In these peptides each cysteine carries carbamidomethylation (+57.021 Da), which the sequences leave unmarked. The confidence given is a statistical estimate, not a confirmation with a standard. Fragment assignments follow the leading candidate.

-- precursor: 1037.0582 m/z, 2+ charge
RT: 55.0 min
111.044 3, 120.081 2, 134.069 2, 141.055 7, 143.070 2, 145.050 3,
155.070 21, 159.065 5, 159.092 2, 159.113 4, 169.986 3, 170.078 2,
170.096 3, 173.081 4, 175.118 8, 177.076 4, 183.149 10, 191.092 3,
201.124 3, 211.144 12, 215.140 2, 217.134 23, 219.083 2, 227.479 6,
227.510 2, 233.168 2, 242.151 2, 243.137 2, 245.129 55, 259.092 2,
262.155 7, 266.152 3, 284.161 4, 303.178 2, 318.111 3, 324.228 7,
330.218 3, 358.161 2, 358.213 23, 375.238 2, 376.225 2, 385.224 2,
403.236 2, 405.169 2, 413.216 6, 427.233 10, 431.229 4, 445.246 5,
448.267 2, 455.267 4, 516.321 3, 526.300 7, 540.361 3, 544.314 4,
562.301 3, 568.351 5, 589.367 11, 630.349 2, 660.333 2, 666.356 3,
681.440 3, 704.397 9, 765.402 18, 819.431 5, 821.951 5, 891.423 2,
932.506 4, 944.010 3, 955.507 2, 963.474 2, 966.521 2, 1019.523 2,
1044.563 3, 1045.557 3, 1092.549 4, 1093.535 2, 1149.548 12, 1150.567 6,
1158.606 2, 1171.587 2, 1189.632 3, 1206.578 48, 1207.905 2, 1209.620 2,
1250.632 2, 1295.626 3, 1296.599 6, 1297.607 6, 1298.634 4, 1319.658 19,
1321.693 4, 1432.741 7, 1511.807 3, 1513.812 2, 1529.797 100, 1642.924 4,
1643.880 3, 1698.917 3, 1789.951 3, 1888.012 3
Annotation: 175.118 = y1 | 262.155 = y2 | 375.238 = y3 | 589.367 = y5 | 704.397 = y6 | 819.431 = y7 | 932.506 = y8 | 1092.549 = y9 | 1149.548 = y10 | 1206.578 = y11 | 1319.658 = y12 | 660.333 = y12^2 | 1432.741 = y13 | 1529.797 = y14 | 765.402 = y14^2 | 821.951 = y15^2 | 1789.951 = y16 | 944.010 = y17^2 | 284.161 = b3 | 431.229 = b4 | 544.314 = b5 | 245.129 = y2-NH3 | 358.213 = y3-NH3 | 1511.807 = y14-H2O | 266.152 = b3-H2O | 413.216 = b4-H2O | 526.300 = b5-H2O | 159.113 = a2 | 403.236 = a4 | 516.321 = a5 | 183.149 = internal LP-CO | 201.124 = internal LS | 211.144 = internal LP | 215.140 = internal TI | 324.228 = internal LPL | 455.267 = internal PFLP | 568.351 = internal PFLPL | 120.081 = Imm-F
Call: SVPFLPLLGGCIDDTILSR - 99%
Modifications: only the fixed ones | Molecular formula: C93H153N23O28S | Monoisotopic mass: 2072.0976 Da | Share of listed intensity explained: 65% | Protein's organism: Bos taurus | Stretches of unproven order: S1-V2, T15-I16

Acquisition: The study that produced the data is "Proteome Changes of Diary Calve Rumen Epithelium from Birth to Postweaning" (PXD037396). This sample is of Bos taurus origin. Sample details: strain: Holstein; material: rumen epithelium. Protein digestion was performed with trypsin. Acquired on Q Exactive HF with HCD.